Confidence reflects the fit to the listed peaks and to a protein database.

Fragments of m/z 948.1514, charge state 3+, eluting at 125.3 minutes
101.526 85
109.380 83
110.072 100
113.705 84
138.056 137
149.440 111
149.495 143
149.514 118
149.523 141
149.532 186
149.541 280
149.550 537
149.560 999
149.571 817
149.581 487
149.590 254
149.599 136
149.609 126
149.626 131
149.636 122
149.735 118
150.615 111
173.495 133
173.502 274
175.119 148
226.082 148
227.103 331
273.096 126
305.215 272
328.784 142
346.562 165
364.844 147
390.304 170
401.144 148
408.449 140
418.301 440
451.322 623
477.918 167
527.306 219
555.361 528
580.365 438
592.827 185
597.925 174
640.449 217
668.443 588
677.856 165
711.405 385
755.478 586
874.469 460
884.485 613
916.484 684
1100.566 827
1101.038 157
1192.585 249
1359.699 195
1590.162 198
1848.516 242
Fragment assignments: y6 = 1100.566; y1 = 451.322; b3 = 668.443; b4 = 755.478; b2 = 555.361; y4 = 874.469; b1 = 418.301; y2 = 580.365; y3 = 711.405; intact tag = 305.215; b7++ = 527.306; a3 = 640.449; b8++ = 592.827; a1 = 390.304; imm H = 110.072
Ranking:
1. [+304.2071]-LHISPSNMTNQNTPEYMEK[+304.2071] (high, 99%)
Modifications: a TMTpro tag on the N-terminus and a TMTpro tag on K19
Calculated mass: 2841.4286 Da
Precursor error: +1.3 ppm
Matched intensity: 38%
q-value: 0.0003
Observed mass: 2841.432 Da

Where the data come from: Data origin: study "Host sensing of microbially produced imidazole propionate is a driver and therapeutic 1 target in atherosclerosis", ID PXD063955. The sample analysed here came from Mus musculus. Proteolysis was carried out with trypsin. MS instrument: Orbitrap Fusion | fragmentation: HCD.